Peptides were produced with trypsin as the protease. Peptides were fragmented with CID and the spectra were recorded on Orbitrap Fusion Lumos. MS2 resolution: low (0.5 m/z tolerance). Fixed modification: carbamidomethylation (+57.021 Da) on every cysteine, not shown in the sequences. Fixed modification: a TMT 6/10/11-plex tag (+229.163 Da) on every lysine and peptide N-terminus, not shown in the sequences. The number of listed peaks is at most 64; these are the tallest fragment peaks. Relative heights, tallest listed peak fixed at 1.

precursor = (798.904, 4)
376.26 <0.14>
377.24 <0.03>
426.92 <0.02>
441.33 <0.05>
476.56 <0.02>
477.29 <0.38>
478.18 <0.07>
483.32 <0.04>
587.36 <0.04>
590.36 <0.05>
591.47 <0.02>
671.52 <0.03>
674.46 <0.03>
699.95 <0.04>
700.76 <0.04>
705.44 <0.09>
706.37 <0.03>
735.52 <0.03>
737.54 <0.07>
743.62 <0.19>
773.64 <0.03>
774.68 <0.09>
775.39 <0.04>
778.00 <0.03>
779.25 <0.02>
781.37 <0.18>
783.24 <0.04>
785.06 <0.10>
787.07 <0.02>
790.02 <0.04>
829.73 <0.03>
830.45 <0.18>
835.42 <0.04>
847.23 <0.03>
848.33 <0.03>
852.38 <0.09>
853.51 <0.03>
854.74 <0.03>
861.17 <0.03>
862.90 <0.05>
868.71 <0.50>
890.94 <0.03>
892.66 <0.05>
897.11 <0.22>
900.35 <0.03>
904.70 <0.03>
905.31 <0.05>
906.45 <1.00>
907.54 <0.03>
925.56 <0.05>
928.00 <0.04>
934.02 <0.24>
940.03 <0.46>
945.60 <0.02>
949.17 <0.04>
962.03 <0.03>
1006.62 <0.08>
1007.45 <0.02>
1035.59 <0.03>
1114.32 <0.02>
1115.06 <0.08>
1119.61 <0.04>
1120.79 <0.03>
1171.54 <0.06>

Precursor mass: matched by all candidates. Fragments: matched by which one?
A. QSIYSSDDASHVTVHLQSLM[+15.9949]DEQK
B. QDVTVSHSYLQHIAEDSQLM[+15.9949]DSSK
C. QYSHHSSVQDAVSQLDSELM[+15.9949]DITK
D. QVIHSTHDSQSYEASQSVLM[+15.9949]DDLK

Option: C; peptide: QYSHHSSVQDAVSQLDSELM[+15.9949]DITK.

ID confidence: confident, 99%
What each peak is:
mz,ion
376.26,y1
377.24,y1+i
477.29,y2
478.18,y2+i
590.36,y3
591.47,y3+i
705.44,y4
706.37,y4+i
743.62,b18(3+)
781.37,b19(3+)
785.06,b12(2+)
830.45,b20(3+)
835.42,y5-17
852.38,y5
853.51,y5+i
868.71,b21(3+)
906.45,b22(3+)
940.03,b23(3+) or b15-18(2+)